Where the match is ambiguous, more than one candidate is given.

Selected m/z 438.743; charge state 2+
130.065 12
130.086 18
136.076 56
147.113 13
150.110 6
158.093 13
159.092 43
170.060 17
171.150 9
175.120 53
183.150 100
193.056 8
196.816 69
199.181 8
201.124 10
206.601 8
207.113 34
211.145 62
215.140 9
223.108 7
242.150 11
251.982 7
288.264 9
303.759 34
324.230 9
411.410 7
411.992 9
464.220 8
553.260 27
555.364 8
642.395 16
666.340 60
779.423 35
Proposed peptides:
  IPIC(+57.02)AFR: low, 55%
Observed mass: 875.471 Da
Annotated peaks: 175.120 (y1), 553.260 (y4), 666.340 (y5), 211.145 (b2), 324.230 (b3), 158.093 (y1-17), 183.150 (a2)

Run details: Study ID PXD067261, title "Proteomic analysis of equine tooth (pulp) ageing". Species of origin: Equus caballus. Recorded for this sample: material: dental pulp of cheek tooth; extract: guanidine hydrochloride extract. The proteins underwent trypsin digestion. Instrument of acquisition: Q Exactive HF.